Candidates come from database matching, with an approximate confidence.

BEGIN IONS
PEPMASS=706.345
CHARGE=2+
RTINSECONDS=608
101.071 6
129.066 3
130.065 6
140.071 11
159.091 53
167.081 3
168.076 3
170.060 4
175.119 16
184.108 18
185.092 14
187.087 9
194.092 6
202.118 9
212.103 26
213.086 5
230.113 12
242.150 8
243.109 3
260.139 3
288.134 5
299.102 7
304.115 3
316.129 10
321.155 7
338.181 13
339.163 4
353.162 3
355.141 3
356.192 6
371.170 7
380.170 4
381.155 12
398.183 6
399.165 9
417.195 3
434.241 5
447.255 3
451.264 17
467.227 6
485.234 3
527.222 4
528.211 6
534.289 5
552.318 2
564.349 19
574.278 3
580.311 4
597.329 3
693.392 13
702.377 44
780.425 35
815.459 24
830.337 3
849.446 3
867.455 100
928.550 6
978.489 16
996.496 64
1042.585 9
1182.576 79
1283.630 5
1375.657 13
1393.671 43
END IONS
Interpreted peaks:
y1	175.119
y2	338.181
y3	451.264
y4	564.349
y5	693.392
y6	780.425
y7	867.455
y8	996.496
y9	1182.576
y10	1283.630
b2	230.113
y2-NH3	321.155
y7-H2O	849.446
y8-H2O	978.489
b2-H2O	212.103
b2-NH3	213.086
b3-H2O	398.183
b3-NH3	399.165
b4-H2O	527.222
b4-NH3	528.211
b7-H2O	830.337
a1	101.071
a2	202.118
TW-CO internal	260.139
TW internal	288.134
ESS internal	304.115
WE internal	316.129
SSEI internal	417.195
immonium W	159.091
Peptide call: QTWESSEILYR
Reliability: 99%
Could also be: none
Modifications: none
Chemical formula: C63H94N16O21
Share of listed intensity explained: 64%
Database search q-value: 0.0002

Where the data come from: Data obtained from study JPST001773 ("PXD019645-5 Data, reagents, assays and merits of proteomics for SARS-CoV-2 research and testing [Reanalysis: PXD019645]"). Cleaved with trypsin. The instrument was Orbitrap Fusion Lumos.